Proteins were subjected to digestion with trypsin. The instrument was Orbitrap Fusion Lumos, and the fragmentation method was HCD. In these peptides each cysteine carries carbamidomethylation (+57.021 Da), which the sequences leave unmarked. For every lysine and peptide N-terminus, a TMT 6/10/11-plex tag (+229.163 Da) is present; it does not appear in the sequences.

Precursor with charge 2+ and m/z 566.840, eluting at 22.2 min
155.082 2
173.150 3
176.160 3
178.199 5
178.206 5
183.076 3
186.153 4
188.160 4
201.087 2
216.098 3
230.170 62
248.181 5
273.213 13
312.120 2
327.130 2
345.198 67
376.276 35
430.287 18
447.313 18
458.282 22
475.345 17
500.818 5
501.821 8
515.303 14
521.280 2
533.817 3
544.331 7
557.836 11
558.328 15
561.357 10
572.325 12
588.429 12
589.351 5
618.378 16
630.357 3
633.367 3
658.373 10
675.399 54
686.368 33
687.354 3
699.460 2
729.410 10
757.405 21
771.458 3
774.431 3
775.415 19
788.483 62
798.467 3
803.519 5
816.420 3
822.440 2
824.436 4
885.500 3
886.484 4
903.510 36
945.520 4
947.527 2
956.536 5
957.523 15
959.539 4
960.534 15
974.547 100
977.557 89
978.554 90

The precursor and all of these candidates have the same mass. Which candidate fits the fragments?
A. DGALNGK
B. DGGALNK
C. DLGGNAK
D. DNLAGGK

DLGGNAK, option C. b and y ions matched in the spectrum: 4 for A, 4 for B, 12 for C and 6 for D.

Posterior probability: 99%
Marked peaks:
376.276 → y1
447.313 → y2
561.357 → y3
618.378 → y4
675.399 → y5
788.483 → y6
345.198 → b1
458.282 → b2
515.303 → b3
572.325 → b4
686.368 → b5
757.405 → b6
544.331 → y3-NH3
658.373 → y5-NH3
771.458 → y6-NH3
430.287 → a2
729.410 → a6
557.836 → parent-H2O++
558.328 → parent-NH3++
230.170 → tag ion